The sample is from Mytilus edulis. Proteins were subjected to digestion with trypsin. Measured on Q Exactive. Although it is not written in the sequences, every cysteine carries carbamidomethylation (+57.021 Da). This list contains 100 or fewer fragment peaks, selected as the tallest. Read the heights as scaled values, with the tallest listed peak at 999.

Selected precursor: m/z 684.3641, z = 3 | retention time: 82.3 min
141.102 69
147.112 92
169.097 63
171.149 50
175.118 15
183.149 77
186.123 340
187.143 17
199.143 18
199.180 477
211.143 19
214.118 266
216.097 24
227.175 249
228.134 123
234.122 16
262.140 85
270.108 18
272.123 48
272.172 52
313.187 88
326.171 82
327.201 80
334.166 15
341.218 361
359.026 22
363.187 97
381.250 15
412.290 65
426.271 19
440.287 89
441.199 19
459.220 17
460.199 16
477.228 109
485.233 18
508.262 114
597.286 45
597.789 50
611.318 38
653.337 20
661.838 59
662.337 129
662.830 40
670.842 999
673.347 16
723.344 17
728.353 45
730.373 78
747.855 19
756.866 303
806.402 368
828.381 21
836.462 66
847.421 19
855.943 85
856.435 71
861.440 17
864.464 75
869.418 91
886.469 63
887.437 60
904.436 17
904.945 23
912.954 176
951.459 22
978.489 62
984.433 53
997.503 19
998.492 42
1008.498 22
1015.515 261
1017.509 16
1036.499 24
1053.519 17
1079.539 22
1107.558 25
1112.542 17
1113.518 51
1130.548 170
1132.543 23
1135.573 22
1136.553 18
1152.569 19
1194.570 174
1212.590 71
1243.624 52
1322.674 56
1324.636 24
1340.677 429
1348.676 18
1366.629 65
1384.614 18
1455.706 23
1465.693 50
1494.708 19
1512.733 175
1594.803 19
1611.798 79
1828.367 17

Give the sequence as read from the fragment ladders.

The neutral mass is 2050.070 Da for the 3+ precursor at m/z 684.3641.

The y ions, taken from the C-terminus, build up from water plus a proton (19.018):
y1 147.112: +128.094 = K
y2 262.140: +115.028 = D
y3 363.187: +101.047 = T
y4 477.228: +114.041 = N
y6 673.347: +196.119 = a gap that may be P + V (this step gives no order)
y7 730.373: +57.026 = G
y8 886.469: +156.096 = R
y9 1015.515: +129.046 = E
y10 1130.548: +115.033 = D
y11 1243.624: +113.076 = L/I
y12 1340.677: +97.053 = P
y13 1455.706: +115.029 = D
y14 1512.733: +57.027 = G
y15 1611.798: +99.065 = V
From the final y ion to the whole peptide (MH+): 439.28 = a stretch of undetermined residues

b-ion series, N-terminus onward, starting at 1.007 (a proton):
b2 227.175: +226.168 = possibly L/I + L/I
b3 341.218: +114.043 = N
b4 440.287: +99.069 = V

So far the sequence reads {226.168}NVVGDPLDERG{196.119}NTDK, with masses in place of the unread parts. L is written for L/I.

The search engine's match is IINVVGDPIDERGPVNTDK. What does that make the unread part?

II weighs 226.168, for the gap of 226.168.
PV weighs 196.121, for the gap of 196.119.
The peptide's calculated mass is 2050.069 Da.

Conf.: 99%
Assignments: y1+ at 147.112, y2+ at 262.140, y3+ at 363.187, y4+ at 477.228, y6+ at 673.347, y7+ at 730.373, y8+ at 886.469, y9+ at 1015.515, y9++ at 508.262, y10+ at 1130.548, y11+ at 1243.624, y12+ at 1340.677, y12++ at 670.842, y13+ at 1455.706, y13++ at 728.353, y14+ at 1512.733, y14++ at 756.866, y15+ at 1611.798, y15++ at 806.402, y16++ at 855.943, y17++ at 912.954, b2+ at 227.175, b3+ at 341.218, b4+ at 440.287, y4-H2O+ at 459.220, y4-NH3+ at 460.199, y9-H2O+ at 997.503, y9-NH3+ at 998.492, y10-H2O+ at 1112.542, y10-NH3+ at 1113.518, y12-H2O+ at 1322.674, y12-H2O++ at 661.838, y12-NH3++ at 662.337, y14-H2O+ at 1494.708, y14-H2O++ at 747.855, y16-NH3++ at 847.421, y17-NH3++ at 904.436, a2+ at 199.180, a4+ at 412.290, internal VV-CO at 171.149, internal PI-CO at 183.149, internal NV-CO at 186.123, internal VV at 199.143, internal PI at 211.143, internal NV at 214.118, internal NT at 216.097, internal IN at 228.134, internal GDP at 270.108, internal VGD at 272.123, internal NVV at 313.187, internal DPI at 326.171, internal INV at 327.201, internal INVV at 426.271, internal DPID at 441.199, internal PIDER at 611.318, y17-NH3++ isotope at 904.945